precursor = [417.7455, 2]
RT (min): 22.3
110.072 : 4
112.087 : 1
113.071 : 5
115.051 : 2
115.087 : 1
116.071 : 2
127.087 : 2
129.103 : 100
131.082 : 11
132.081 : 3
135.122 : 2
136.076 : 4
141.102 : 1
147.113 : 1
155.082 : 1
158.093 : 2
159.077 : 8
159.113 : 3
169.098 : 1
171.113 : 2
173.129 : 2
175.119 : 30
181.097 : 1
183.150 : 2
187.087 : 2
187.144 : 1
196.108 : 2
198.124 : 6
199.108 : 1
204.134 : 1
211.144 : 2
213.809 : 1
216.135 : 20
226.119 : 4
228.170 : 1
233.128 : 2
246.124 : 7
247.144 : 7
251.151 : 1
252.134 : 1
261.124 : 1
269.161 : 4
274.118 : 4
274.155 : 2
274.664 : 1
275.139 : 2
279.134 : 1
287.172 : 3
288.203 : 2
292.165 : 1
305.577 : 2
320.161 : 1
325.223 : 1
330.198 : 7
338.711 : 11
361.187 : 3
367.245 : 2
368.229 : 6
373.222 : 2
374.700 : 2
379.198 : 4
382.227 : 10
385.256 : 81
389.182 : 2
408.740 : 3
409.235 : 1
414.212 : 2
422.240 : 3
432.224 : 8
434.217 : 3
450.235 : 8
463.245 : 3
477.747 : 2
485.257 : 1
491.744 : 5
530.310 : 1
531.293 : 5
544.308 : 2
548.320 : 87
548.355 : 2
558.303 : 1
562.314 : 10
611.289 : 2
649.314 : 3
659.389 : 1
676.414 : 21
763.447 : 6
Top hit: ASKYPLR
P(correct): 0.99
Close rivals: none
Modifications: none
Molecular formula: C38H63N11O10
Calculated mass: 833.4759 Da
Precursor mass error: +0.6 ppm
Matched intensity: 63%
Cleavages seen: 6 of 6
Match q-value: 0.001
Peptide ends: one end was not made by the enzyme
Peak annotations: 548.320 y4; 385.256 y3; 175.119 y1; 676.414 y5; 216.135 internal-SK; 338.711 y5(2+); 131.082 a2; 382.227 y6(2+); 450.235 b4; 159.077 b2; 432.224 b4-H2O; 330.198 y5-NH3(2+); 198.124 internal-SK-H2O; 763.447 y6; 368.229 y3-NH3; 531.293 y4-NH3; 269.161 b3-H2O; 136.076 imm. Y; 379.198 internal-SKY; 287.172 b3; 361.187 internal-SKY-H2O; 408.740 precursor-H2O(2+); 422.240 a4; 288.203 y2; 183.150 internal-PL-CO; 367.245 y3-H2O; 211.144 internal-PL; 158.093 y1-NH3; 373.222 y6-H2O(2+); 233.128 internal-YP-CO; 292.165 internal-KY; 409.235 precursor-NH3(2+); 530.310 y4-H2O; 659.389 y5-NH3; 261.124 internal-YP; 274.664 y4(2+); 112.087 imm. R-NH3

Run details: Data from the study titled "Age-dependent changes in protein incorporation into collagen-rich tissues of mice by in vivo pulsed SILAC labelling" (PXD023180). organism=Mus musculus. Sample conditions: treatment: pulsed SILAC heavy lysine diet. Cleaved with trypsin. The data were collected using HCD fragmentation.